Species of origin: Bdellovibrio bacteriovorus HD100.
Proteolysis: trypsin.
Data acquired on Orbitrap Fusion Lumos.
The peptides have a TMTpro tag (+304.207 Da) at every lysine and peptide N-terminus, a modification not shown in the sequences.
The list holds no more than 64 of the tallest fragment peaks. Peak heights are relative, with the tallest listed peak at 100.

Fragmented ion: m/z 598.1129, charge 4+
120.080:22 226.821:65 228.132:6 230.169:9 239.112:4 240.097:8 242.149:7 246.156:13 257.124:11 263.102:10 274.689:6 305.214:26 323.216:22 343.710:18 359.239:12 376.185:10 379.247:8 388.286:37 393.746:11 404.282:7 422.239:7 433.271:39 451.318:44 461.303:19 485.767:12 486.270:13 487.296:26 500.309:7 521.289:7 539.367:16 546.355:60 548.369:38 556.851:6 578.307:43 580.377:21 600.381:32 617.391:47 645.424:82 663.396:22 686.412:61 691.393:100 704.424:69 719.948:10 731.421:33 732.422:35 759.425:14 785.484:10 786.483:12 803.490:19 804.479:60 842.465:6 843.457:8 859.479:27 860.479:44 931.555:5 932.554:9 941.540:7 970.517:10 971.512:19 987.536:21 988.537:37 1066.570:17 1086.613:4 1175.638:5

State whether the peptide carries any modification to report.
Nope.

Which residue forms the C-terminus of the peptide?
Lysine (K).

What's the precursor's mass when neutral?
The m/z less the proton mass (1.00728), all multiplied by 4, is 2388.422 Da.

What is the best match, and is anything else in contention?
{"TDGILFDVFKPPK": "99%"}

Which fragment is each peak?
m/z 120.080: immonium F
m/z 274.689: y2++
m/z 305.214: tag ion
m/z 323.216: y3++
m/z 376.185: internal LFD
m/z 451.318: y1
m/z 521.289: b2
m/z 539.367: y4++
m/z 548.369: y2
m/z 578.307: b3
m/z 645.424: y3
m/z 663.396: a4
m/z 691.393: b4
m/z 719.948: y7++
m/z 804.479: b5
m/z 1066.570: b7
Probable second peptide in the scan: GALASVQQMIQLAR (3+, m/z 597.35): y2 246.156, y3 359.239, b2 433.271, y4 487.296, b3 546.355, y5 600.381, b4 617.391, b5 704.424, y6 731.421, b6 803.490, y7 859.479, b7 931.555, y8 987.536, y9 1086.613